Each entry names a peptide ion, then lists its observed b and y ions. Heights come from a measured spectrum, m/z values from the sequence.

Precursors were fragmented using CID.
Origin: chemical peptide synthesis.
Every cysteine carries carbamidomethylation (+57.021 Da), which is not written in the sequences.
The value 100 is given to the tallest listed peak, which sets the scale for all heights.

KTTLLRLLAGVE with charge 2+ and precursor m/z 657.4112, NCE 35
247.129   1 [y2]; 304.150   1 [y3]; 357.237   4 [b6++]; 375.187   4 [y4];
470.321   3 [b8++]; 488.271   3 [y5]; 492.316   4 [y9++]; 505.840   12 [b9++];
534.350   12 [b10++]; 557.366   3 [b5]; 583.885   100 [b11++]; 593.364   6 [y11++];
601.356   3 [y6]; 713.467   4 [b6]; 757.457   8 [y7]; 826.551   4 [b7];
870.541   7 [y8]; 939.635   22 [b8]; 983.625   4 [y9]; 1010.672   9 [b9];
1067.693   5 [b10]; 1084.672   12 [y10]; 1166.762   4 [b11]; 1185.720   14 [y11]

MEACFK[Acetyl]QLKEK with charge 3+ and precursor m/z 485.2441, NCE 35
261.090   9 [b2]; 332.127   2 [b3]; 469.199   18 [b7++]; 561.802   8 [y8++];
597.321   100 [y9++]; 645.393   2 [y5]; 654.310   2 [b10++]; 661.842   69 [y10++]

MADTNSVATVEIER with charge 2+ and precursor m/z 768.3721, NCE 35
304.162   5 [y2]; 318.112   3 [b3]; 417.246   11 [y3]; 419.159   4 [b4];
533.202   7 [b5]; 546.288   42 [y4]; 609.820   1 [y11++]; 620.234   7 [b6];
645.357   19 [y5]; 667.333   3 [y12++]; 702.852   17 [y13++]; 719.303   20 [b7];
746.404   38 [y6]; 790.340   5 [b8]; 817.441   100 [y7]; 891.388   4 [b9];
916.510   27 [y8]; 990.456   7 [b10]; 1003.542   26 [y9]; 1117.585   15 [y10];
1119.499   4 [b11]; 1218.632   6 [y11]; 1232.583   3 [b12]; 1333.659   5 [y12];
1361.625   2 [b13]

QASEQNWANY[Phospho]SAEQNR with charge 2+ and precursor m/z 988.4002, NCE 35
289.162   6 [y2]; 416.178   4 [b4]; 417.220   19 [y3]; 544.236   3 [b5];
546.263   28 [y4]; 566.725   2 [y9++]; 617.300   30 [y5]; 658.279   9 [b6];
704.332   57 [y6]; 716.786   7 [y11++]; 780.815   11 [y12++]; 844.358   5 [b7];
845.336   5 [y13++]; 888.852   29 [y14++]; 915.396   15 [b8]; 924.371   45 [y15++];
947.362   39 [y7]; 1029.438   3 [b9]; 1061.405   77 [y8]; 1132.442   100 [y9];
1272.468   4 [b10]; 1318.521   56 [y10]; 1359.500   2 [b11]; 1430.537   5 [b12];
1432.564   26 [y11]; 1559.580   4 [b13]; 1560.623   3 [y12]; 1687.638   8 [b14];
1689.665   4 [y13]; 1801.681   1 [b15]